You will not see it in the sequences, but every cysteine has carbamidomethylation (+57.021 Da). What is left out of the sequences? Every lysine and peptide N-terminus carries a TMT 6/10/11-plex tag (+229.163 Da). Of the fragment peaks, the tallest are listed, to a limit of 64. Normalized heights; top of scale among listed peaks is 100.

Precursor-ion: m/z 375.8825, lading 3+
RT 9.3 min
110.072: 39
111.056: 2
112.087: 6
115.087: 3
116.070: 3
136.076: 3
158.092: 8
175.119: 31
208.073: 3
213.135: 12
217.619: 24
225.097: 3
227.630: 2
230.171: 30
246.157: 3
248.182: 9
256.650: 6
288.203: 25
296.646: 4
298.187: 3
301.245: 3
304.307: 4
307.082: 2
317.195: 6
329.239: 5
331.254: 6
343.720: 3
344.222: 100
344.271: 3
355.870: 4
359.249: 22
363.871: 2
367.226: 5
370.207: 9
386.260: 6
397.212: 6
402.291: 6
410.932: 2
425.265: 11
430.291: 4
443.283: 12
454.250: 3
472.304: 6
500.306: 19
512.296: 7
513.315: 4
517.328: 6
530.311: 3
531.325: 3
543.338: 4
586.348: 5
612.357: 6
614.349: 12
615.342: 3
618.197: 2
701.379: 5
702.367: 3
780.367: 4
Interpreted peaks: 110.072 [imm H], 175.119 [y1], 230.171 [whole tag], 288.203 [y2], 500.306 [b4], 443.283 [b3], 614.349 [b5], 213.135 [y3++], 425.265 [y3], 370.207 [parent-NH3+++], 158.092 [y1-NH3], 512.296 [y4], 386.260 [b2], 112.087 [imm R-NH3], 256.650 [y4++], 329.239 [b1], 586.348 [a5], 701.379 [b6], 780.367 [y8-NH3], 301.245 [a1]
Assignment: VGGGNSHLR
P(correct): 99%
Modified residues: only the fixed ones
Monoisotopic mass: 1124.6253 Da
Error: +0.3 ppm
Share of listed intensity explained: 48%
Cleavages seen: 8 of 8
From protein: GRB10 interacting GYF protein 1 (Gigyf1, A0ABK0LD97)
Protein's organism: Rattus norvegicus
Measured neutral mass: 1124.626 Da

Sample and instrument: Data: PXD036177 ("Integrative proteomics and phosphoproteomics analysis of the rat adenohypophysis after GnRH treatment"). The origin of the sample is Rattus norvegicus. Sample details: material: adenohypophysis; multiplexed conditions: negative control and GnRH (gonadorelin) treated. Peptides were produced with trypsin as the protease. Which instrument and fragmentation? Q Exactive HF and HCD.